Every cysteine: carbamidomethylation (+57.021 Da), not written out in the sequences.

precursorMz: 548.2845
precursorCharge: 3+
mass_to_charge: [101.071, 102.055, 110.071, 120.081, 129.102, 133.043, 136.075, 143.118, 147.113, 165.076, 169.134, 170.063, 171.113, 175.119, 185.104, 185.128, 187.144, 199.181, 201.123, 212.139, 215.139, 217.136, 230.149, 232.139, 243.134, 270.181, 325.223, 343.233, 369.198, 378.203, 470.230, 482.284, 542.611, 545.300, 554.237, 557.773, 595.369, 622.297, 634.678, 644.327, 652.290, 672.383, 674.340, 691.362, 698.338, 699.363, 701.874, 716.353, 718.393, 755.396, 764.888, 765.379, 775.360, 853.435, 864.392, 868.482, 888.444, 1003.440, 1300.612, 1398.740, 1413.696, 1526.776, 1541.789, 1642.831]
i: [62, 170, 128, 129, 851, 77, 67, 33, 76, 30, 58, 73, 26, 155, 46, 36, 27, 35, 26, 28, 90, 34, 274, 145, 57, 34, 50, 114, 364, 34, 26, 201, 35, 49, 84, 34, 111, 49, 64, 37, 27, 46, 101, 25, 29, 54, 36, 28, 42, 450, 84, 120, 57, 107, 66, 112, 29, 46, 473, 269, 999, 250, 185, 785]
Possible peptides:
* TKLGEDMLCLLHGR (99%)
PTMs: only the fixed ones
Elemental formula: C69H119N21O21S2
Theoretical neutral mass: 1641.8331 Da
Precursor error: -0.9 ppm
Bonds covered: 13 of 13
Source protein: Inositol 1,4,5-trisphosphate receptor-interacting protein (ITPRIP, Q8IWB1)
Residues: 260-273
Organism: Homo sapiens
Peak identities: 102.06 Imm-E; 110.07 Imm-H; 133.04 Imm-C(cam); 143.12 int(LG-CO); 171.11 int(LG); 175.12 y1; 185.10 y3++; 212.14 b2-H2O; 230.15 b2; 232.14 y2; 325.22 b3-H2O; 343.23 b3; 369.20 y3; 378.20 y6++; 482.28 y4; 542.61 precursor-NH3+++; 557.77 y9++; 595.37 y5; 622.30 y10++; 644.33 b6; 698.34 y12-H2O++; 755.40 y6; 775.36 b7; 868.48 y7; 888.44 b8; 1300.61 y11; 1413.70 y12; 1541.79 y13; 1642.83 precursor

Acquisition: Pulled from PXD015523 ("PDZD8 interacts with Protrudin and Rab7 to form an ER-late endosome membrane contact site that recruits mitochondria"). The material is from Homo sapiens. Sample conditions: strain: HCT116; material: cells; treatment: DSP crosslinking; extract: immunoprecipitation, on-bead tryptic digest. For digestion, trypsin was used. Note that the instrument was Q Exactive Plus. Processing: isotope clusters collapsed and converted to charge 1; other peaks left as measured.